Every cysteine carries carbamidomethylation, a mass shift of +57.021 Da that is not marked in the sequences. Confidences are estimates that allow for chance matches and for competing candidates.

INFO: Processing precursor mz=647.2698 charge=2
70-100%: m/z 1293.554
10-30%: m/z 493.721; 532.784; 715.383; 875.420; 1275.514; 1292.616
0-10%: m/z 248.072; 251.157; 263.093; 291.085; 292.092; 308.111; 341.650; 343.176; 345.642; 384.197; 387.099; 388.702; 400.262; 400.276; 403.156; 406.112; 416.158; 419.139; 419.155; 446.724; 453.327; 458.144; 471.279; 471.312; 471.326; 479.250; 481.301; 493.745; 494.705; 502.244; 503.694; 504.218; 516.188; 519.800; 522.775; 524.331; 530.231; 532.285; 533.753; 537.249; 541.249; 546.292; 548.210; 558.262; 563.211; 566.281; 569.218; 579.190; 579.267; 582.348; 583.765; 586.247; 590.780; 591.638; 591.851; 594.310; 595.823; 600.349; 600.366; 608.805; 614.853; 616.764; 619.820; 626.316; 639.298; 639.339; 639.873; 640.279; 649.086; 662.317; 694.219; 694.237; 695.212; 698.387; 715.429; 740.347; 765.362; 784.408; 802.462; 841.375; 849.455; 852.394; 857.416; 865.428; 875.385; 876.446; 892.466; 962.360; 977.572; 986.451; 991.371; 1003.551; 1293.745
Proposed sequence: CFQ[Ammonia-loss]CDEARPK, 0.40
Observed mass: 1292.525 Da
Identified fragments:
* 1293.55 = p
* 715.38 = y6
* 875.42 = y7
* 493.72 = y8++
* 471.31 = y4
* 986.45 = y8
* 308.11 = b2
* 558.26 = y9-H2O++
* 694.22 = b5
* 582.35 = y5-H2O
* 600.35 = y5
* 400.26 = y3
* 419.14 = b3
* 857.42 = y7-H2O

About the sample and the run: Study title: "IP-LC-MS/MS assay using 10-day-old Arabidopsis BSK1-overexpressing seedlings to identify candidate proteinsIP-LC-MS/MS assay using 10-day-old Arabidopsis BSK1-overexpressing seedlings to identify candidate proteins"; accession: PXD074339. The analysed material came from Arabidopsis thaliana. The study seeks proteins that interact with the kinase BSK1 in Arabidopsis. Sample details: material: seedlings; time: 10 days; extract: anti-GFP immunoprecipitation. Protein cleavage by trypsin. Fragmentation: CID; instrument: timsTOF Pro.